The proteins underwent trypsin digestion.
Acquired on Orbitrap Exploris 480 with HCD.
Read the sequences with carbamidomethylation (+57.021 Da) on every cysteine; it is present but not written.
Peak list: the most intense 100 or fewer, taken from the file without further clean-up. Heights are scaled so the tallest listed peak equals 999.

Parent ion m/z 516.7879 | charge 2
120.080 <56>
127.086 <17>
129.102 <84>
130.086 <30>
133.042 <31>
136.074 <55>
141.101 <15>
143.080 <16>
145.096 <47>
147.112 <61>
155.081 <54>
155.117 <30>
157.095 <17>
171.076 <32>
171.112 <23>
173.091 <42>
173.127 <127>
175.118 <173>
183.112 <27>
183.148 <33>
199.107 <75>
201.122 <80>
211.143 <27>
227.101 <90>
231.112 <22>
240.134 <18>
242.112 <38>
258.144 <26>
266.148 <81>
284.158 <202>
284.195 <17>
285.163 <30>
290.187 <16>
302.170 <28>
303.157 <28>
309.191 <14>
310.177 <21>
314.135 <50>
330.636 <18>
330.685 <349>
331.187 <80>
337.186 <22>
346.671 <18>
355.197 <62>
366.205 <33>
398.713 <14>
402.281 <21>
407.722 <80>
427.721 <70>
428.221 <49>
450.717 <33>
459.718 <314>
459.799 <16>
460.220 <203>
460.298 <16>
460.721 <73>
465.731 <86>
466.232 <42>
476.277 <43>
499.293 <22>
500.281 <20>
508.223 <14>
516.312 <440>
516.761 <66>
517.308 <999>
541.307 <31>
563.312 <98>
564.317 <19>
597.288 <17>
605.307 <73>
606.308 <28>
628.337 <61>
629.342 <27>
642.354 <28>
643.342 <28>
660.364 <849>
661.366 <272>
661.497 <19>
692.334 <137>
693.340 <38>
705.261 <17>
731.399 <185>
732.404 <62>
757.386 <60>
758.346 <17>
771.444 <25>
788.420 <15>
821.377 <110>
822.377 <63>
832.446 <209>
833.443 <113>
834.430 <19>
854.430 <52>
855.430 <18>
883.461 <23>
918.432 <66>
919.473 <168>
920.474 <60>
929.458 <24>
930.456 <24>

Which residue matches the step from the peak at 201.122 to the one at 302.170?
The gap equals 101.048 and corresponds to threonine (T), which has a residue mass of 101.048.

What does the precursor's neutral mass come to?
1031.561 Da [(m/z − 1.00728) × 2].

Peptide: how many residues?
10 residues long.

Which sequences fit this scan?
{"LSTAPSSTIR": "99%"}

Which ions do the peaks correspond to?
internal TA-CO 145.096
internal TA-H2O 155.081
internal TA 173.091
a2 173.127
y1 175.118
b2-H2O 183.112
b2 201.122
b3-H2O 284.158
b3-H2O isotope 285.163
b3 302.170
y6^2 330.685
y6^2 isotope 331.187
b4-H2O 355.197
y7^2 366.205
y8-H2O^2 407.722
y4 476.277
y5 563.312
y5 isotope 564.317
y6-H2O 642.354
y6-NH3 643.342
y6 660.364
y6 isotope 661.366
y7 731.399
y7 isotope 732.404
y8 832.446
y8 isotope 833.443
y9 919.473
y9 isotope 920.474

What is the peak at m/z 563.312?
The peak at m/z 563.312 is y5: the last 5 residues (SSTIR), charge 1+.